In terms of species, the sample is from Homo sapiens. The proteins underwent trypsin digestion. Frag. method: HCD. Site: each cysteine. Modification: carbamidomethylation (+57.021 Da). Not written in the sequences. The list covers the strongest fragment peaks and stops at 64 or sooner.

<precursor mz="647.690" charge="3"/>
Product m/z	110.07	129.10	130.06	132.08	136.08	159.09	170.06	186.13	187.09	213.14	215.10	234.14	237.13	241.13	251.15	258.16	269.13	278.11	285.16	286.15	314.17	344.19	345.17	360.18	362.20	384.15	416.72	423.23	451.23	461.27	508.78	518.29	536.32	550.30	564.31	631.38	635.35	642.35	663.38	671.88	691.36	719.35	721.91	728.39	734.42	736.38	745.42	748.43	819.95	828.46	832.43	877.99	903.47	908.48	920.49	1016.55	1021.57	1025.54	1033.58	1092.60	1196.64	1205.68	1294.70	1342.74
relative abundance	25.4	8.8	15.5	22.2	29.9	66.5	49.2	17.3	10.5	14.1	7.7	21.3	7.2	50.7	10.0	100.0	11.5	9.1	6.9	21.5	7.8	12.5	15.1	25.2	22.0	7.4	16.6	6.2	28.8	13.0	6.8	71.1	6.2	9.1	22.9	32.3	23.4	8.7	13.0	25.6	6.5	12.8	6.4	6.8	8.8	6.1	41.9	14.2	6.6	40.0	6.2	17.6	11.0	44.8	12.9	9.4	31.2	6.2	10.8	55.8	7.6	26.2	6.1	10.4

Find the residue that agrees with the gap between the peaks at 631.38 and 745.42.
Gap: 114.04 | Match: asparagine (N) | Residue mass: 114.04

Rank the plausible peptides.
WVDVVHLALYNLGVQSK, 99%

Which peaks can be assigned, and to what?
H immonium = 110.07 | y1-H2O = 129.10 | Y immonium = 136.08 | W immonium = 159.09 | internal-VD = 215.10 | y2 = 234.14 | internal-VH = 237.13 | internal-HL = 251.15 | a2 = 258.16 | internal-YN = 278.11 | internal-NLG = 285.16 | b2 = 286.15 | internal-VDV = 314.17 | y3-H2O = 344.19 | y3-NH3 = 345.17 | y3 = 362.20 | internal-DVVH = 451.23 | y4 = 461.27 | y5 = 518.29 | y6 = 631.38 | y12(2+) = 671.88 | y7-NH3 = 728.39 | b6 = 736.38 | y7 = 745.42 | y15-NH3(2+) = 819.95 | y15(2+) = 828.46 | y16(2+) = 877.99 | y8 = 908.48 | b8 = 920.49 | y9 = 1021.57 | b9 = 1033.58 | y10 = 1092.60 | b10 = 1196.64 | y11 = 1205.68 | y12 = 1342.74

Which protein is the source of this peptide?
PHD finger protein 19 (PHF19, Q5T6S3), residues 260 to 276.

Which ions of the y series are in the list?
y2, y3, y4, y5, y6, y7, y8, y9, y10, y11, y12, y15 and y16.

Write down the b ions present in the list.
b2, b6, b8, b9 and b10.

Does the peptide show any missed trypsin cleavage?
None present.